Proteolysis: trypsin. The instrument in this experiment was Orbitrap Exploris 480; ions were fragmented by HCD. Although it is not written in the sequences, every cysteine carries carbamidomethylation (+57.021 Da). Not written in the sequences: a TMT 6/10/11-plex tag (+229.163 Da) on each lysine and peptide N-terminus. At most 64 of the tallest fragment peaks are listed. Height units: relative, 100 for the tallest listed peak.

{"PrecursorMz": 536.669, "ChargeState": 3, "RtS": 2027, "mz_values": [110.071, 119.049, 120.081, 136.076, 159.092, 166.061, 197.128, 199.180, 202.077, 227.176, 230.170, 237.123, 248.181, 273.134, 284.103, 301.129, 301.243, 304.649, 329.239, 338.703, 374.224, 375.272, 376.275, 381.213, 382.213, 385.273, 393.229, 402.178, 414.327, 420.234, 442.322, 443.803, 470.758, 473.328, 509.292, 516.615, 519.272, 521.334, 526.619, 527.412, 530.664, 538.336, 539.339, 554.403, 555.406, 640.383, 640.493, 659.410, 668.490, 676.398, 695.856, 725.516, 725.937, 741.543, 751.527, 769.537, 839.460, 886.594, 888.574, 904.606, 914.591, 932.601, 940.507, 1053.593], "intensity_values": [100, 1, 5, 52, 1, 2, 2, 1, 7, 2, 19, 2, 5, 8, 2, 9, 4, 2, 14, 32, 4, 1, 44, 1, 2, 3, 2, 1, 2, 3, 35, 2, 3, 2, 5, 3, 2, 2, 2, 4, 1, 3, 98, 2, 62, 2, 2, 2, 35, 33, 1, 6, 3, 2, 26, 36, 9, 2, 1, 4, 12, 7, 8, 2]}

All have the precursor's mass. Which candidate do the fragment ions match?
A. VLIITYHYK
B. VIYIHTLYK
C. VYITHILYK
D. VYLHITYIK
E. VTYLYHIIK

Choose A, VLIITYHYK. Totals of matched b and y ions: 16 for A, 5 for B, 4 for C, 3 for D and 3 for E.

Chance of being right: 0.99
Peak assignments: 110.07 imm. H, 136.08 imm. Y, 199.18 internal-LI-CO, 227.18 internal-LI, 230.17 intact tag, 273.13 internal-YH-CO, 301.13 internal-YH, 301.24 a1, 329.24 b1, 338.70 y3^2+, 376.28 y1, 402.18 internal-TYH, 414.33 a2, 420.23 y4^2+, 442.32 b2, 470.76 y5^2+, 527.41 a3, 530.66 parent-H2O^3+, 539.34 y2, 555.41 b3, 640.38 y8^2+, 640.49 a4, 668.49 b4, 676.40 y3, 741.54 a5, 751.53 b5-H2O, 769.54 b5, 839.46 y4, 904.61 a6, 914.59 b6-H2O, 932.60 b6, 940.51 y5, 1053.59 y6